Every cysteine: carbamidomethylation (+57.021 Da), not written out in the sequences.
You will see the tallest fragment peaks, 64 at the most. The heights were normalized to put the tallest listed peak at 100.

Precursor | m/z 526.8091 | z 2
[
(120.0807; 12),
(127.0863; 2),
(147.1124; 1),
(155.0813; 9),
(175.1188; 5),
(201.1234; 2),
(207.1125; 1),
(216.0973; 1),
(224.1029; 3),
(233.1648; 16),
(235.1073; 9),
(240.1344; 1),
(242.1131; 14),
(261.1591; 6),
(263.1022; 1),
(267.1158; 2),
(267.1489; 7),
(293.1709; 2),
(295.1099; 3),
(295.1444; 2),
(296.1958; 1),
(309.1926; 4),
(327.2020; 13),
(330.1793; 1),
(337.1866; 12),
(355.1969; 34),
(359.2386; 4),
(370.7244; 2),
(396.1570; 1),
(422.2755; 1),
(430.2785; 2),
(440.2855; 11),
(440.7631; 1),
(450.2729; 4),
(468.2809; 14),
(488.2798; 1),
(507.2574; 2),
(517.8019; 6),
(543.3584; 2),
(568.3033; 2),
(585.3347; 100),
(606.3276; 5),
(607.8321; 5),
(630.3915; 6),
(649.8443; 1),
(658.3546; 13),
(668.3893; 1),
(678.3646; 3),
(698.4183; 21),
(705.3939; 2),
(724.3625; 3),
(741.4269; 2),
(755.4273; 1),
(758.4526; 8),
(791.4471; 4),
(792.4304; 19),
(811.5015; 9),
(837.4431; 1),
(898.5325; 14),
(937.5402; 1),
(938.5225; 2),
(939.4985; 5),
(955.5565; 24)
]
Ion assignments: 127.09 is a2, 155.08 is b2, 175.12 is y1, 201.12 is internal-SL, 224.10 is b3-H2O, 242.11 is b3, 293.17 is y5^2, 327.20 is a4, 337.19 is b4-H2O, 355.20 is b4, 359.24 is y3, 440.29 is a5, 440.76 is y8-H2O^2, 450.27 is b5-H2O, 468.28 is b5, 488.28 is y4, 517.80 is parent-H2O^2, 568.30 is y5-NH3, 585.33 is y5, 698.42 is y6, 811.50 is y7, 898.53 is y8, 937.54 is y9-H2O, 938.52 is y9-NH3, 955.56 is y9
Suggested sequence: PGSLIPEALR (99%)
Modifications: none
Explained intensity: 66%
Bond coverage: 8 of 9
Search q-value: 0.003
Measured neutral mass: 1051.604 Da
Termini: one end was not made by the enzyme

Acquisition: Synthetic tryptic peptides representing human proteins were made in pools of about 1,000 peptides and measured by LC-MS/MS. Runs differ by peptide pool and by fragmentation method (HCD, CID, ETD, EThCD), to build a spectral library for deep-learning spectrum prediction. Sample conditions: run type: standard; material: synthetic tryptic peptide pool. Instrument and fragmentation method: Orbitrap Fusion ETD, HCD. Source: synthetic peptides.